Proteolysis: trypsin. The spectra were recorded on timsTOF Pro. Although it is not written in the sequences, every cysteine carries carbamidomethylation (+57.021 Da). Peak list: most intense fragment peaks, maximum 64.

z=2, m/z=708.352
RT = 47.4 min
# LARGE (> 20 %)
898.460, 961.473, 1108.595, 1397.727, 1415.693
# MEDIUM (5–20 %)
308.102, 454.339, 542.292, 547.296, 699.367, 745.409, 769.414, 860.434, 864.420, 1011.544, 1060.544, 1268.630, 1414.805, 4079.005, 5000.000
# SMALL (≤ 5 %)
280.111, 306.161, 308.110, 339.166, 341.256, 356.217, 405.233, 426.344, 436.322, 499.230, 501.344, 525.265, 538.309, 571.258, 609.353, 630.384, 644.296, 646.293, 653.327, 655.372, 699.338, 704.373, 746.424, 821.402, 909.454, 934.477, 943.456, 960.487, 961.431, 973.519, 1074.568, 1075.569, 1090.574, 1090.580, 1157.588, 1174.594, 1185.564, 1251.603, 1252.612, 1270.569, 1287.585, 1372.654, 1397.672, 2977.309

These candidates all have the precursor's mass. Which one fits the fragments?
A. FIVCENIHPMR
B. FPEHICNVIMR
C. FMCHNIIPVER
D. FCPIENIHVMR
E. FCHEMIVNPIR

D: FCPIENIHVMR.

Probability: 0.99
Labelled peaks: 280.111 a_2, 306.161 y_2, 405.233 y_3, 525.265 y_4-NH3, 542.292 y_4, 655.372 y_5, 699.338 precursor-H2O++, 704.373 internal-PIENIH, 769.414 y_6, 898.460 y_7, 1011.544 y_8, 1090.580 y_9-H2O, 1108.595 y_9, 1251.603 y_10-NH3, 1252.612 y_10-NH3 iso1, 1268.630 y_10, 1415.693 precursor